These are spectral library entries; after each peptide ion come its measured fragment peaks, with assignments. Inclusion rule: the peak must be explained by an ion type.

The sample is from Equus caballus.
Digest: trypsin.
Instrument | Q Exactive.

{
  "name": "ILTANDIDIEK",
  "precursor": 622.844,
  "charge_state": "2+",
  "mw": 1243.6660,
  "data": [[1018.508,330,"y9"],[917.459,166,"y8"],[846.419,131,"y7"],[617.351,170,"y5"],[504.267,193,"y4"],[458.189,133,"int NDID"],[402.162,136,"int TAND"],[389.240,108,"y3"],[276.156,97,"y2"],[258.145,219,"y2-H2O"],[229.119,94,"int DI"],[227.176,319,"b2"],[215.140,173,"int LT"],[201.124,208,"int DI-CO"],[199.181,999,"a2"],[197.129,92,"int LT-H2O"],[187.144,144,"int LT-CO"],[173.092,106,"int TA"],[147.113,303,"y1"],[145.098,206,"int TA-CO"],[130.087,161,"y1-NH3"],[129.103,473,"y1-H2O"],[102.056,83,"imm(E)"]]
}
How sure: 99%